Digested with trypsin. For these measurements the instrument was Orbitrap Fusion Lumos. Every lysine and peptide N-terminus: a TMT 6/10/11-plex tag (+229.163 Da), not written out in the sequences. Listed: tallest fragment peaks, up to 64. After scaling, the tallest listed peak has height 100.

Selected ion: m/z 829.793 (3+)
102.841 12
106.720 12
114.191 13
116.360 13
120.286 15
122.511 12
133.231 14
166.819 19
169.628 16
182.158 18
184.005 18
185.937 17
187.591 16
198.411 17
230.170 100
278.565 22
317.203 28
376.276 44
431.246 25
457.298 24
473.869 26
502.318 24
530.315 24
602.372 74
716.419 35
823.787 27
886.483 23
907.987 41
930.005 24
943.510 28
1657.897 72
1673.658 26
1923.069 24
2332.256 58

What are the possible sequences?
SNVVSPTKNEENGAPEK (prob. 0.99)

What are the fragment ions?
ion	m/z
cleaved tag	230.170
b1	317.203
y1	376.276
b2	431.246
a3	502.318
b3	530.315
y3	602.372
b5	716.419
precursor-H2O+++	823.787
y12++	886.483
b13++	907.987
y13++	930.005
b14++	943.510

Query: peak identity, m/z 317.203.
m/z 317.203 = b1; the first residue (S), charge 1+.